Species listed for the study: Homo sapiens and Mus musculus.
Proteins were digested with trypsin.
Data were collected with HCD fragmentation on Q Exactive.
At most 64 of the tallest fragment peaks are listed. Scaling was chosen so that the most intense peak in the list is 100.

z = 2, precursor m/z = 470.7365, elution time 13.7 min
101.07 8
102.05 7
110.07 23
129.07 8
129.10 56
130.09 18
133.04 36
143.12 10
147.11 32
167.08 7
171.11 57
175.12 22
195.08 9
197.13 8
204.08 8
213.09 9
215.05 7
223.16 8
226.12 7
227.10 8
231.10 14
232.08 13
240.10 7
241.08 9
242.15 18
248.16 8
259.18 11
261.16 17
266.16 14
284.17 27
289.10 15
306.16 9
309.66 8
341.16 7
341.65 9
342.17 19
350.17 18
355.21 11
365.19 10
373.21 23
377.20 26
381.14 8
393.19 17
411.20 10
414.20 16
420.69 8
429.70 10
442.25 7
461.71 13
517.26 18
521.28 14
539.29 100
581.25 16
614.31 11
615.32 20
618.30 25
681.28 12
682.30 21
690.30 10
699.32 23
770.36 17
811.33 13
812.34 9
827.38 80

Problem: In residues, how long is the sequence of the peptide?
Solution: Peptide length = 9 residues.

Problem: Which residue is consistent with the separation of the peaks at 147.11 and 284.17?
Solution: The step is 137.06; histidine (H) has residue mass 137.06 and matches it.

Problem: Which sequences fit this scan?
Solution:
* IGAC[+57.0215]PSAHK - 0.99

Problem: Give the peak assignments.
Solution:
m/z 101.07: int. GA-CO
m/z 110.07: imm. H
m/z 129.07: int. GA
m/z 129.10: y1-H2O
m/z 130.09: y1-NH3
m/z 133.04: imm. C(cam)
m/z 143.12: a2
m/z 147.11: y1
m/z 171.11: b2
m/z 204.08: int. AC[+57.0215]-CO
m/z 232.08: int. AC[+57.0215]
m/z 242.15: b3
m/z 266.16: y2-H2O
m/z 284.17: y2
m/z 289.10: int. GAC[+57.0215]
m/z 341.16: y6-H2O²⁺
m/z 341.65: y6-NH3²⁺
m/z 350.17: y6²⁺
m/z 355.21: y3
m/z 393.19: int. PSAH
m/z 414.20: y8²⁺
m/z 442.25: y4
m/z 521.28: y5-H2O
m/z 539.29: y5
m/z 682.30: y6-NH3
m/z 699.32: y6
m/z 770.36: y7
m/z 827.38: y8

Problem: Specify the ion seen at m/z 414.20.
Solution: The ion at m/z 414.20 is y8²⁺, corresponding to the last 8 residues (GACPSAHK), charge 2+.

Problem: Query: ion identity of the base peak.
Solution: Ion: y5. m/z: 539.29. Corresponds to the last 5 residues (PSAHK), charge 1+.

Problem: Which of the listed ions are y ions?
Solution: y1, y2, y3, y4, y5, y6, y7 and y8.